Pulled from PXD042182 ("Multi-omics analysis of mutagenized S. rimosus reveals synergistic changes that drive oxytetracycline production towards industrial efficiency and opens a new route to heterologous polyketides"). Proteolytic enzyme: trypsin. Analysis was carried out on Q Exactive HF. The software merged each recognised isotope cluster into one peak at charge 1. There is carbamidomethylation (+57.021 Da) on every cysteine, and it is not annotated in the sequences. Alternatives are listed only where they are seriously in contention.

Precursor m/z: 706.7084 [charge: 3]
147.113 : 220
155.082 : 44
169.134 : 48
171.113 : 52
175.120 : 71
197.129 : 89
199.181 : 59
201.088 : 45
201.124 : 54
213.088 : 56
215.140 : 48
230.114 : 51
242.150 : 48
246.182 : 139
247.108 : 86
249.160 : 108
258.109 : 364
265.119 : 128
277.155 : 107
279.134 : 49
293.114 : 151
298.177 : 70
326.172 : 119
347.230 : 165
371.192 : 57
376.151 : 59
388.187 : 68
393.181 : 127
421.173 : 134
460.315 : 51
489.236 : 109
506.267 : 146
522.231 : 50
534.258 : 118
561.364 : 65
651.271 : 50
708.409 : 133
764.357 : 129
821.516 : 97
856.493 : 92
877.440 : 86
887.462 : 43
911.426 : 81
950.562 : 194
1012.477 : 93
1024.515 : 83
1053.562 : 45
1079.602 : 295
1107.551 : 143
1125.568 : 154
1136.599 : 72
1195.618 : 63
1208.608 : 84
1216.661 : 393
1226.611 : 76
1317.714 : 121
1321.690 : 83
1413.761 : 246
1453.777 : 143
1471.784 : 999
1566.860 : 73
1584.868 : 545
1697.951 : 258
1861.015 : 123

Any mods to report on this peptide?
No modification to report.

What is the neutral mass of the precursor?
2117.103 Da, from (m/z − 1.00728) × 3.

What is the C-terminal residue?
K, that is, lysine.

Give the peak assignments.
{"147.113": "y1 +K", "246.182": "y2 +V", "347.230": "y3 +T", "460.315": "y4 +L", "561.364": "y5 +T", "821.516": "y7 +IF", "950.562": "y8 +E", "1079.602": "y9 +E", "1216.661": "y10 +H", "1317.714": "y11 +T", "1471.784": "y13 +GP", "1584.868": "y14 +L", "1697.951": "y15 +L", "1861.015": "y16 +Y", "258.109": "b3 +GAE", "421.173": "b4 +Y", "534.258": "b5 +L", "1453.777": "y13-18", "1566.860": "y14-18", "877.440": "b16-18^2", "230.114": "a3", "393.181": "a4", "155.082": "int. GP", "171.113": "int. LG", "197.129": "int. TL-18", "201.088": "int. AE", "201.124": "int. TV", "215.140": "int. TL", "249.160": "int. YL-28", "265.119": "int. EY-28", "277.155": "int. YL", "293.114": "int. EY"}

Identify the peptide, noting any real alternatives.
GAEYLLGPTHEEIFTLTVK (confidence 99%)